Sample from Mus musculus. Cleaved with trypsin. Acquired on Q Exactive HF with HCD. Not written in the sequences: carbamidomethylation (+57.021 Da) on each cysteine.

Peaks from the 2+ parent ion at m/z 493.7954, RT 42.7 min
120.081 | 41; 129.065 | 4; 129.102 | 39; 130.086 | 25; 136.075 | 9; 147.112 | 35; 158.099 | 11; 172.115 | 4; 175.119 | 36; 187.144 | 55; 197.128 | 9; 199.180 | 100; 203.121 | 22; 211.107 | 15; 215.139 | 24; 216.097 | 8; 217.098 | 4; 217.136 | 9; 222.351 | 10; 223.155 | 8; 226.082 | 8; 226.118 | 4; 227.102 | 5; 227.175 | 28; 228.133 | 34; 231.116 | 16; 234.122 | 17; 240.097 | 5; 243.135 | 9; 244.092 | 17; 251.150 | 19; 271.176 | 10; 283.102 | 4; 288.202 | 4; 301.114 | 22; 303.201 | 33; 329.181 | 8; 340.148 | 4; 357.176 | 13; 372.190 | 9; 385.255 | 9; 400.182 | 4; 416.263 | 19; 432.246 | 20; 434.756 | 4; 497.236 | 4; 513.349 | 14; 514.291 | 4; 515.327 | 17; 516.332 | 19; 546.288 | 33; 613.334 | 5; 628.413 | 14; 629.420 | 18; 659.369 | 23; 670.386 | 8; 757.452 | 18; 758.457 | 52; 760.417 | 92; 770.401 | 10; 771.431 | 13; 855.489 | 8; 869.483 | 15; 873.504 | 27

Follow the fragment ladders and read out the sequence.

Precursor (2+) at m/z 493.7954: neutral mass 985.576 Da.

y ions: C-terminus first, starting mass water plus a proton (19.018):
y1 147.112: +128.094 = K
y 303.201: +156.089 = a gap that fits R, or G + V (order open)
y 432.246: +129.045 = E
y 546.288: +114.042 = N
y 659.369: +113.081 = L/I
y 760.417: +101.048 = T
y 873.504: +113.087 = L/I
Step from the final y ion to the whole peptide (MH+): 113.08 = L/I

That gives LLTLNE<156.089>K; these steps do not settle the rest. Read L as L or I.

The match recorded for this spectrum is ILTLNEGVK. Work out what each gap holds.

156.089: GV, 156.090 by calculation
Calculated mass 985.581 Da; observed 985.576 Da.

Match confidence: confident, 99%
Identified fragments:
147.112  y1
303.201  y3
432.246  y4
546.288  y5
659.369  y6
760.417  y7
873.504  y8
227.175  b2
129.102  y1-H2O
130.086  y1-NH3
855.489  y8-H2O
199.180  a2
283.102  internal NEG-H2O
301.114  internal NEG
329.181  internal TLN
357.176  internal LNE
400.182  internal NEGV